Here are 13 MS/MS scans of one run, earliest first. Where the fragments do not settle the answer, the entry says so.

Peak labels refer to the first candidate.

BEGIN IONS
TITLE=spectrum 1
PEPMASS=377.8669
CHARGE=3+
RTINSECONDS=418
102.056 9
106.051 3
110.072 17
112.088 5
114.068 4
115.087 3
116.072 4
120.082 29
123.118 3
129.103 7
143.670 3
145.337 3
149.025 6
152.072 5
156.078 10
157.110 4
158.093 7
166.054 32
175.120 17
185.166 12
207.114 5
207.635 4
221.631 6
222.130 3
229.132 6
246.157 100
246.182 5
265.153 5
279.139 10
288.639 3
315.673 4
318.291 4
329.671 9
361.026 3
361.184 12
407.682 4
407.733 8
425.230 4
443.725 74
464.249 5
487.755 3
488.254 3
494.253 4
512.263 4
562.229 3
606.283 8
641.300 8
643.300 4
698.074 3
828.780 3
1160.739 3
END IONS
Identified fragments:
- y(2), 246.157
- b(7)^2, 443.725
- y(1), 175.120
- y(3), 361.184
- b(5)^2, 329.671
- E immonium, 102.056
- b(5)-NH3, 641.300
- y(1)-NH3, 158.093
- b(3)^2, 221.631
- y(2)-NH3, 229.132
- R-NH3 immonium, 112.088
- b(3)-NH3, 425.230
- b(2)^2, 157.110
- b(4)-NH3, 512.263
- y(8)^2, 488.254
Peptide matches: {"RRESELDAR": 0.98}
Calculated monoisotopic mass: 1130.5792 Da
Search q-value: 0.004

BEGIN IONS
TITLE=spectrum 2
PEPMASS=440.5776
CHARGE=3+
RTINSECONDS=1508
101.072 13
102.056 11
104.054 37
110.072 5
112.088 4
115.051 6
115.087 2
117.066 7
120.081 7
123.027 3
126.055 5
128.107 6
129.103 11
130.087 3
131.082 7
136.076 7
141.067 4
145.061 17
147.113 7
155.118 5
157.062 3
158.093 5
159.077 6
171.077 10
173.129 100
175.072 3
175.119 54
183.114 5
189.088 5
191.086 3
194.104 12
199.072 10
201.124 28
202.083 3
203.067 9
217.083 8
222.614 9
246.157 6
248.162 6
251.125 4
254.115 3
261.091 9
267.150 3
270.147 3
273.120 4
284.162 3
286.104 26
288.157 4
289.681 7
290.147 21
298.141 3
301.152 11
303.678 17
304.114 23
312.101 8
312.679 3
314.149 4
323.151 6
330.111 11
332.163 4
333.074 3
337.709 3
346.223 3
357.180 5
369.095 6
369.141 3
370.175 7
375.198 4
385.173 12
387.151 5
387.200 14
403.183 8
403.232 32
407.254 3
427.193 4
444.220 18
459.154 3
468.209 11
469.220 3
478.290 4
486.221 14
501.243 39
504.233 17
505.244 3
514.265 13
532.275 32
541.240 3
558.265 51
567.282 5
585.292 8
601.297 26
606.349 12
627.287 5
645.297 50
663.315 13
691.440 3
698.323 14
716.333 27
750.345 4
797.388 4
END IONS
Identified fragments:
- y(1), 175.119
- y(5), 601.297
- b(5)^2, 303.678
- Q immonium, 101.072
- b(5), 606.349
- E immonium, 102.056
- y(5)^2, 301.152
- y(2), 246.157
- y(1)-NH3, 158.093
- H immonium, 110.072
- R-NH3 immonium, 112.088
- y(3), 375.198
- b(4), 478.290
- b(3), 407.254
Peptide matches: {"LRHAQLPEEAR": 0.95}
Calculated monoisotopic mass: 1318.7106 Da
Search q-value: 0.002

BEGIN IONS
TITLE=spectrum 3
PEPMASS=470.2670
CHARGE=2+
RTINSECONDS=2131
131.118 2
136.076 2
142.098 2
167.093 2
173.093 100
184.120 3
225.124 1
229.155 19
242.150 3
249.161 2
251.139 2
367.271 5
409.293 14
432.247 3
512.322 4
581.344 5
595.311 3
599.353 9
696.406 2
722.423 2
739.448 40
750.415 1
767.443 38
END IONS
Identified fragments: no ion series assigned
Peptide matches: none found

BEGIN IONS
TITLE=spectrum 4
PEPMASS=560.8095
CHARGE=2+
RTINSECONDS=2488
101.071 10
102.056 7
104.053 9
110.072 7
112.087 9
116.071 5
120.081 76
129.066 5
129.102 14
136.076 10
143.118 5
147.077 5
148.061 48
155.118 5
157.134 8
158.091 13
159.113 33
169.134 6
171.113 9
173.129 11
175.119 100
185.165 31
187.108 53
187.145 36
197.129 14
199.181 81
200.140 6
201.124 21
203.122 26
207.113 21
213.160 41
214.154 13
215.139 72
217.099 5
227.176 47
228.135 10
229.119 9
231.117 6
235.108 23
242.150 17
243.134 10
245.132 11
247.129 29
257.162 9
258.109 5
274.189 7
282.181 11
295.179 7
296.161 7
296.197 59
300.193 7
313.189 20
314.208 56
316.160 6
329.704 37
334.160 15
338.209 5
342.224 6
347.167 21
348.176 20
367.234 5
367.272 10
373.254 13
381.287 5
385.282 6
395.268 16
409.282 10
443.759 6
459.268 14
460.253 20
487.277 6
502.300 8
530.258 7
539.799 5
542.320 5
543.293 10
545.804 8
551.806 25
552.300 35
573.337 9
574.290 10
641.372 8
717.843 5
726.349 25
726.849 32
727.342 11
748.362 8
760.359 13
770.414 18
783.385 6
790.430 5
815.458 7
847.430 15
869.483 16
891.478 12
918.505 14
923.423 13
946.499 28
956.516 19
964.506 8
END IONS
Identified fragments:
- y(1), 175.119
- F immonium, 120.081
- y(5)^2, 329.704
- p-NH3^2, 552.300
- b(8), 946.499
- p-H2O^2, 551.806
- b(2), 235.108
- a(2), 207.113
- y(8)-NH3, 956.516
- y(6)-NH3, 770.414
- y(7)-NH3, 869.483
- b(7), 847.430
- a(8), 918.505
- y(1)-NH3, 158.091
- y(3), 373.254
- y(2)-NH3, 257.162
- R-NH3 immonium, 112.087
- b(6), 748.362
- y(4), 502.300
- y(5)-NH3, 641.372
- E immonium, 102.056
- y(2), 274.189
- y(8)^2, 487.277
- y(7)^2, 443.759
- b(2)-H2O, 217.099
Peptide matches: {"FSVEREVVR": 0.95}
Calculated monoisotopic mass: 1119.6037 Da
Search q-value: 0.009

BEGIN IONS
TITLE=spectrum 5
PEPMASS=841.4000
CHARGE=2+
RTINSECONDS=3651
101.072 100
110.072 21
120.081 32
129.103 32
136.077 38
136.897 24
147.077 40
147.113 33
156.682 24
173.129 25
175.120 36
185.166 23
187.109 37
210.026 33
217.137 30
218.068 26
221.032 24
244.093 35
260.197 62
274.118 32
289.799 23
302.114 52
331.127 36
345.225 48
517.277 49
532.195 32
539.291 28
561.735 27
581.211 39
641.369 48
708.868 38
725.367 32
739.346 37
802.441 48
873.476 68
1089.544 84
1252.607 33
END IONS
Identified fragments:
- Q immonium, 101.072
- y(11), 1089.544
- y(9), 873.476
- y(5), 517.277
- y(8), 802.441
- y(3), 345.225
- Y immonium, 136.077
- y(14)-H2O^2, 739.346
- b(2), 187.109
- internal-SQD, 331.127
- y(1), 175.120
- internal-AGD, 244.093
- y(12), 1252.607
Peptide matches: {"VSQDYSEATLAGDGLR": 0.90}
Calculated monoisotopic mass: 1680.7955 Da
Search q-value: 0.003

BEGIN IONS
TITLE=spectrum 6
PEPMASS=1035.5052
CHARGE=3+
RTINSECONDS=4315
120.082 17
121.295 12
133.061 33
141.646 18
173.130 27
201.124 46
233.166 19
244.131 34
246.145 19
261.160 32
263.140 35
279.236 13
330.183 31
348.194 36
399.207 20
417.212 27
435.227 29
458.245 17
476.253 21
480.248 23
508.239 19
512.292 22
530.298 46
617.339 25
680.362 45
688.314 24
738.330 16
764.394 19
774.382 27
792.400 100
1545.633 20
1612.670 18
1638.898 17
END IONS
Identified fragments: no ion series assigned
Peptide matches: no peptide assigned

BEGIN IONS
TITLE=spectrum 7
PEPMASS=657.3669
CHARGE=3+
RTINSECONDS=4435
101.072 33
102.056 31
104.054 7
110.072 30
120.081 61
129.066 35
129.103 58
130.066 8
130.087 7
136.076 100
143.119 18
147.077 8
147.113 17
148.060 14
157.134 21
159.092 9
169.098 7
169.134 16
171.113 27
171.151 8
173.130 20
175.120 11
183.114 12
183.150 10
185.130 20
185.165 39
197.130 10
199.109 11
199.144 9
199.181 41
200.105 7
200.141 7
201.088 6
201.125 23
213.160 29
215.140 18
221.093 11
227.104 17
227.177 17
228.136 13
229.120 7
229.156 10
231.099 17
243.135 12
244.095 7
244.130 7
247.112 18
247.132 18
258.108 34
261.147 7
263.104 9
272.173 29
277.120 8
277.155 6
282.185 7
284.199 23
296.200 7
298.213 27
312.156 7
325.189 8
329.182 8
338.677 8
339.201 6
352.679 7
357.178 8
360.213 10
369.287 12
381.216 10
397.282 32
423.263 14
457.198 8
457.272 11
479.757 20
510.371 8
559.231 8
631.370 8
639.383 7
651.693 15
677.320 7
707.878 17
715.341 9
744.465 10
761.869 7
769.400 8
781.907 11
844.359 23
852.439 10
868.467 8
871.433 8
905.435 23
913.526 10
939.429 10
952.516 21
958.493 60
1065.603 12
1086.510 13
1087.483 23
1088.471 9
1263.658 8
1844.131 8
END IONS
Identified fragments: no ion series assigned
Peptide matches: unknown

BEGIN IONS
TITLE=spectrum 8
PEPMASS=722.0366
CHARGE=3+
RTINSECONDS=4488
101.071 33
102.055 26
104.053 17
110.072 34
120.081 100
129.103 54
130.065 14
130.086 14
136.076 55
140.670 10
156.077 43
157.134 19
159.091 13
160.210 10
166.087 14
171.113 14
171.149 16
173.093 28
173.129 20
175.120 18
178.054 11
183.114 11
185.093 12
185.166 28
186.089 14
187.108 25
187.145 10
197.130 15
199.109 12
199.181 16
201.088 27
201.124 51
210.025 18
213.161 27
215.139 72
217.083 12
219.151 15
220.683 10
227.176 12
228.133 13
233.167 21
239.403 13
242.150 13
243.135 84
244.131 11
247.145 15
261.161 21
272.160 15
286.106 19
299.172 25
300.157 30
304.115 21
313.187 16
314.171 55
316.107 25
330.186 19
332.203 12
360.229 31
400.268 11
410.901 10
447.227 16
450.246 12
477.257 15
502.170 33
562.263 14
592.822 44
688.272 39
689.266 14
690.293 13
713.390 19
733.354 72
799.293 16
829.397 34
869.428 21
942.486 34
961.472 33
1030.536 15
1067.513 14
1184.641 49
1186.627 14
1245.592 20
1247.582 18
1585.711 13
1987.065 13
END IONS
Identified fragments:
- F immonium, 120.081
- b(2), 243.135
- a(2), 215.139
- b(3), 314.171
- Y immonium, 136.076
- y(1)-H2O, 129.103
- y(11), 1184.641
- y(11)^2, 592.822
- y(18)^2, 961.472
- E immonium, 102.055
- y(3)^2, 187.108
- internal-SDT, 304.115
- y(16)^2, 869.428
- y(6), 713.390
- internal-ALS, 272.160
- y(1)-NH3, 130.086
Peptide matches: {"IEALSDTSYPGFGISPRPEK": 0.80}

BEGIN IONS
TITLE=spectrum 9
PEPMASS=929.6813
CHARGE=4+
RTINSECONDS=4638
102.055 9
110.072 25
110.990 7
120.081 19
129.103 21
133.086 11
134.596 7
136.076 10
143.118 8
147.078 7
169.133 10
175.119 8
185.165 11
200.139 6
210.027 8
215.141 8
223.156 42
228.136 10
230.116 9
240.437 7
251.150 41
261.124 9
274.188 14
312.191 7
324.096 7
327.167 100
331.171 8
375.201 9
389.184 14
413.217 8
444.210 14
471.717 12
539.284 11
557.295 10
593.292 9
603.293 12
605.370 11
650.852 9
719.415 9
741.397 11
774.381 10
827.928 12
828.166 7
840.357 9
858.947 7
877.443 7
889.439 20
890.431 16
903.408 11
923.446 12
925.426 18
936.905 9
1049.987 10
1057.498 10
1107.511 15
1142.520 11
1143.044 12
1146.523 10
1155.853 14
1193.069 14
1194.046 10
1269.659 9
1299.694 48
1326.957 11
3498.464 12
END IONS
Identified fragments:
- a(2), 223.156
- b(2), 251.150
- H immonium, 110.072
- F immonium, 120.081
- p-NH3^4, 925.426
- y(2), 274.188
- y(21)^2, 1193.069
- y(31)^3, 1155.853
- y(16)^2, 923.446
- b(9)-H2O^2, 471.717
- y(7), 903.408
- y(20)^2, 1142.520
- y(6), 774.381
- y(9), 1146.523
- E immonium, 102.055
- y(1), 175.119
- y(15)^2, 858.947
Peptide matches: {"HITSDGTTFEELTADDHEVLASTVDKENQEEVR": 0.90}
Calculated monoisotopic mass: 3714.7133 Da
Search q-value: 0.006
Protein's organism: Marchantia polymorpha

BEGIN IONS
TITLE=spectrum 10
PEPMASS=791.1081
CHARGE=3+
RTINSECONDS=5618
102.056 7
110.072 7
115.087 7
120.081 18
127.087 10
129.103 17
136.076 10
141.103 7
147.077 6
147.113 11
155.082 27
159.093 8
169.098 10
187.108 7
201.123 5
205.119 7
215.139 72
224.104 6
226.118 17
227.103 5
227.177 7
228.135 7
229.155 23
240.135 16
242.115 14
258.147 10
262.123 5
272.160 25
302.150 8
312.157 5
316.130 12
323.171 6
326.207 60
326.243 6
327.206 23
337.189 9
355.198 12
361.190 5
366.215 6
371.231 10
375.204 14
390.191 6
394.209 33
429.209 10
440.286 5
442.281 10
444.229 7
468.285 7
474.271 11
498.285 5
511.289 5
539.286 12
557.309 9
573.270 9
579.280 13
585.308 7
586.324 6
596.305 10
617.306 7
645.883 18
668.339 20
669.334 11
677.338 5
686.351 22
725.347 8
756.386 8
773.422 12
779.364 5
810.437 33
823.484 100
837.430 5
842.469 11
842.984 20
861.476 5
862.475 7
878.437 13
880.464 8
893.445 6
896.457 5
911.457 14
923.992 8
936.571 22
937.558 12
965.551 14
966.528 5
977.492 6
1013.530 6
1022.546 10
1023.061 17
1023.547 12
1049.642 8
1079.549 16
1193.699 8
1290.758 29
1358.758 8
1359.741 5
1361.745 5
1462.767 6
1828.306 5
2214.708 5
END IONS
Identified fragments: no ion series assigned
Peptide matches: unknown

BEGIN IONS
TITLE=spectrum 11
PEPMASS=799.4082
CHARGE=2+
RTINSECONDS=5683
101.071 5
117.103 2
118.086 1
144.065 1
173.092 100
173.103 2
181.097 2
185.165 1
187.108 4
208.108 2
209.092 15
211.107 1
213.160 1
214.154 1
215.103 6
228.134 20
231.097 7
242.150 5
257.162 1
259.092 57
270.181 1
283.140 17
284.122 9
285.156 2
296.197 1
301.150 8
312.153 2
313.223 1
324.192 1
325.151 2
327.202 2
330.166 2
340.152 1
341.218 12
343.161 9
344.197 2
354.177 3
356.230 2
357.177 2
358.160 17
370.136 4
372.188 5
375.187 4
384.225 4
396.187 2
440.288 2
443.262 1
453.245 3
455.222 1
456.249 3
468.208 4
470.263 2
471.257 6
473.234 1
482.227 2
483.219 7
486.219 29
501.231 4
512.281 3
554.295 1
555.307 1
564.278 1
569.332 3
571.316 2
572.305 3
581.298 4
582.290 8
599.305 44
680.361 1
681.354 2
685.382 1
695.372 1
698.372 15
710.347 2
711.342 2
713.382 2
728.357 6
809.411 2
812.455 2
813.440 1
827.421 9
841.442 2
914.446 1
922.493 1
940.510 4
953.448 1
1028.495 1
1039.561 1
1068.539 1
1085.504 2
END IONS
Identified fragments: no ion series assigned
Peptide matches: no confident match

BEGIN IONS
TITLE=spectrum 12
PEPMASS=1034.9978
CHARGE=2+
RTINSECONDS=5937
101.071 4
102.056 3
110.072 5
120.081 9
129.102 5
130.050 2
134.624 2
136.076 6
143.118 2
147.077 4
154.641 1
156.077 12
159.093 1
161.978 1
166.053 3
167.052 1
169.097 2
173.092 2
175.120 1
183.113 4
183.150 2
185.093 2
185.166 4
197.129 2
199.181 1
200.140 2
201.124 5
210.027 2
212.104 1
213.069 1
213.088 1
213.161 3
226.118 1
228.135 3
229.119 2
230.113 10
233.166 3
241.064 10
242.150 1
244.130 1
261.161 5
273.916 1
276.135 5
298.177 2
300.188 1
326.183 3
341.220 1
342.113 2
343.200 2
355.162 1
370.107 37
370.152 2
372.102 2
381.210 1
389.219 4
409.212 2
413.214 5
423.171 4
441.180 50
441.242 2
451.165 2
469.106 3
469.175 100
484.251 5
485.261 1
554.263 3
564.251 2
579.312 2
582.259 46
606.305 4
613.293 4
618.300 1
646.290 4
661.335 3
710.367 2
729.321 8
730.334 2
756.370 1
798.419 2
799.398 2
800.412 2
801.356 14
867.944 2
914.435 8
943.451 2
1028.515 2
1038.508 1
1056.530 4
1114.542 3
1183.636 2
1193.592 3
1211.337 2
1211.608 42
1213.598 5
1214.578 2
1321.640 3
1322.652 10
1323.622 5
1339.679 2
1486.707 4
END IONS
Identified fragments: no ion series assigned
Peptide matches: no confident match

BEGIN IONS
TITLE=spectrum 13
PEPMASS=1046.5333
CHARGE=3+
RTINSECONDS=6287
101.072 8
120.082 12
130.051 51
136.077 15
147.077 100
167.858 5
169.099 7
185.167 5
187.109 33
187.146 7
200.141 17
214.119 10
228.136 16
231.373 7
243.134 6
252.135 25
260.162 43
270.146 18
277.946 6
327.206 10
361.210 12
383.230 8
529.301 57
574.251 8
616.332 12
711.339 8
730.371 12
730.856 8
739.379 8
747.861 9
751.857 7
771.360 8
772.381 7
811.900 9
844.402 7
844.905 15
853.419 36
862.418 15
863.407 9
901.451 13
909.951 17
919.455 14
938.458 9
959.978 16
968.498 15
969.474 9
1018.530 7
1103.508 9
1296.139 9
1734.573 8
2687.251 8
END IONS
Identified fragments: no ion series assigned
Peptide matches: not identified

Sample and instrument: Biological source: Marchantia polymorpha. The study sets up miniTurbo-based proximity biotin labelling in the liverwort Marchantia polymorpha, using the plasma membrane SNARE proteins MpSYP12A and MpSYP13B as baits. Streptavidin pulldowns are compared with a Myc co-immunoprecipitation approach to identify candidate interactors of each SNARE. Proteins were proteolysed with trypsin. Instrument and fragmentation method: Q Exactive, HCD.